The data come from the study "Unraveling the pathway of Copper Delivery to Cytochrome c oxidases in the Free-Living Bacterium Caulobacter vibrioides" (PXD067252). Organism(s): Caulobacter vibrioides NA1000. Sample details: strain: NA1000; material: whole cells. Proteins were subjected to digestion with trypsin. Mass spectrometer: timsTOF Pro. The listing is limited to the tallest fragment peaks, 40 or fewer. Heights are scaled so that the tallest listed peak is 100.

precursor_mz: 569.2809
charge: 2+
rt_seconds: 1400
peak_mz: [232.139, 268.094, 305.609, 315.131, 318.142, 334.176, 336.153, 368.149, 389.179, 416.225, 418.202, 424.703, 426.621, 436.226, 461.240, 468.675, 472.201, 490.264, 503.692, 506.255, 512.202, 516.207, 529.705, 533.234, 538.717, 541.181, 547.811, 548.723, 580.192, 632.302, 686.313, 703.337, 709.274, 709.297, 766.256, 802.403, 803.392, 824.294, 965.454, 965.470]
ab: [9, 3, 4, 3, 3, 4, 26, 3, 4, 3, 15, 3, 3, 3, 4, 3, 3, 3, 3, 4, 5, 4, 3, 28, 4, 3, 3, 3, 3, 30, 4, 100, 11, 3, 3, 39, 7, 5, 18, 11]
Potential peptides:
#1 TAYVAVDADGR, 99%
Chemical formula: C48H76N14O18
Theoretical neutral mass: 1136.5462 Da
Intensity explained: 71%
Bonds covered: 7 of 10
Protein: CBS pair-family sensor histidine kinase/receiver domain protein (CCNA_03265, A0A0H3CCV4)
Residues: 103-113
Organism: Caulobacter vibrioides
Observed mass: 1136.547 Da
Order taken from the database: T1-A2, A8-D9, G10-R11
Fragment assignments: 232.139 y2; 318.142 b3-H2O; 334.176 internal-AYV; 336.153 b3; 418.202 y4; 506.255 b5; 516.207 y5-NH3; 533.234 y5; 632.302 y6; 686.313 y7-NH3; 703.337 y7; 802.403 y8; 965.470 y9